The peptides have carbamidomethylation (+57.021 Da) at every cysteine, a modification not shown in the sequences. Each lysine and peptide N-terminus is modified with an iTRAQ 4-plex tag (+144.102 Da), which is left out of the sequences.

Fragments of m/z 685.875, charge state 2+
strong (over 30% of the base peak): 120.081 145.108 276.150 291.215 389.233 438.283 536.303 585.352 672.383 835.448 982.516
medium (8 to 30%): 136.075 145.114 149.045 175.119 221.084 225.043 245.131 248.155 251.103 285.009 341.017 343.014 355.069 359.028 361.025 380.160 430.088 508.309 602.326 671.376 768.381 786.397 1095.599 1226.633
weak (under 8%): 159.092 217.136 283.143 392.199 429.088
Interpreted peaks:
120.081: imm F
136.075: imm Y
145.108: tag ion
248.155: a1+
251.103: internal-YS
276.150: b1+
291.215: y1+
389.233: b2+
438.283: y2+
508.309: a3+
536.303: b3+
585.352: y3+
672.383: y4+
768.381: b5-H2O+
786.397: b5+
835.448: y5+
982.516: y6+
1095.599: y7+
Likeliest peptide: MLFYSFFK
Conf.: very high
Mods: only the fixed ones; Molecular formula: C64[13C]6H99N11[15N]2O13S; Matched intensity: 74%; Taxon: Mus musculus

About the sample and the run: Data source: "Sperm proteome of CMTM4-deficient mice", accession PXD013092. The sample was obtained from Mus musculus. Conditions of this sample: material: sperm; itraq mix: Cmtm4 knockout and wild type. The protein sample was treated with trypsin for digestion. Mass spectrometer used: Q Exactive.